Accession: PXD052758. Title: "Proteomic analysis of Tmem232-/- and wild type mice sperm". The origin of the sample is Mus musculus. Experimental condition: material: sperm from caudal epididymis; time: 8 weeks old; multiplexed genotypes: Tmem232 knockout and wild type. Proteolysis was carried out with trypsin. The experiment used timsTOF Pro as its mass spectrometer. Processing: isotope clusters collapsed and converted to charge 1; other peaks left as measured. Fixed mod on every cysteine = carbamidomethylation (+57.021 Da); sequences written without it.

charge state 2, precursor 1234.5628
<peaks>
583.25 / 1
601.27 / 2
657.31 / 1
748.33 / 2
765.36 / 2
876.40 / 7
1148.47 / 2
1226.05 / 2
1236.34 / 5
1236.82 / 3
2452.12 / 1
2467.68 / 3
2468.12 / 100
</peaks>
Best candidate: CPETLFQPSFIGM(+15.99)ESAGIHETT
Confidence: 60%
Other candidates: anything else, 40%
Interpreted peaks: 583.25 b5-H2O+, 601.27 b5+, 657.31 y6+, 748.33 b6+, 876.40 b7+, 1148.47 y11+, 1226.05 precursor-NH3++